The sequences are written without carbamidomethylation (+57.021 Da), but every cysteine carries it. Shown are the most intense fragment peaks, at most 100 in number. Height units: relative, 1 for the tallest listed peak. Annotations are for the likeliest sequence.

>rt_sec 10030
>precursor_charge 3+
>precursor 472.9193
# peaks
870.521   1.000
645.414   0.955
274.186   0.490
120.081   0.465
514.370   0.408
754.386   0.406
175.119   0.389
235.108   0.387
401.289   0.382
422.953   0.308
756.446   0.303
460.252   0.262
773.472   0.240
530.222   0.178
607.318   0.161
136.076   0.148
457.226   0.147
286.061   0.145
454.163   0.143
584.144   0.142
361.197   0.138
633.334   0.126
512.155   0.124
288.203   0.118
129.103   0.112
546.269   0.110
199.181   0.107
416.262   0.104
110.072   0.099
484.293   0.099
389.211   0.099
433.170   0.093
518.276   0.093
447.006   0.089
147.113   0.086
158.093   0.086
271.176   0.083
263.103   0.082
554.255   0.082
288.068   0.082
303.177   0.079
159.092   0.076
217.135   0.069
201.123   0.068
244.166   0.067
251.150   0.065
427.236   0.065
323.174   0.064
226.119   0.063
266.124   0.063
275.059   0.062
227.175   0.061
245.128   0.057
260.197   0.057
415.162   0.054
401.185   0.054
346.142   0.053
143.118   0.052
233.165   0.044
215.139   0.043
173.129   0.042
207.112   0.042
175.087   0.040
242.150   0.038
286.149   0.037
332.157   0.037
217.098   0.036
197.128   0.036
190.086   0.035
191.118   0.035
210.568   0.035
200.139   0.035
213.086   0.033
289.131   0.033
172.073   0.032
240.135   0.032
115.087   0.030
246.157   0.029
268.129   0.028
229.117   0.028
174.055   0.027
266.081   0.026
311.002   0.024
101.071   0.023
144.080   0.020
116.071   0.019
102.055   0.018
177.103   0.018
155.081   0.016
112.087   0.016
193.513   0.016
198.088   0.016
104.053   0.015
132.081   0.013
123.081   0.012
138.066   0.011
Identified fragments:
y(1) 175.119
y(2) 274.186
y(3) 389.211
y(4) 460.252
y(5) 607.318
y(6) 754.386
b(2) 172.073
y(1)-NH3 158.093
b(3)-NH3 268.129
b(5)-NH3 518.276
b(6)-H2O++ 323.174
imm(Q) 101.071
imm(H) 110.072
imm(R-NH3) 112.087
imm(F) 120.081
Top candidate: NGLIHQFFADVR (confidence 99%)
PTMs: none
Calculated mass: 1415.7310 Da
Error: +3.6 ppm
Intensity explained: 24%
Cleavages seen: 7 of 11
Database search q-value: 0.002
Protein match: Cytosolic Fe-S cluster assembly factor NUBP1 homolog (BN1205_080110, V5BD76)
Position in protein: 259-270
Organism: Toxoplasma gondii

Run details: The study's record names Homo sapiens and Toxoplasma gondii RH. Experimental condition: strain: RH AP2XII-1 mAID / AP2XI-2 mAID; material: infected human foreskin fibroblast cells; genotype: AP2XII-1 and AP2XI-2 conditional double knockdown (auxin-inducible degron); treatment: indole-3-acetic acid (AP2 depletion); time: 48 h; medium: DMEM with 10% fetal bovine serum. Proteolysis was carried out with trypsin. The instrument in this experiment was Q Exactive HF.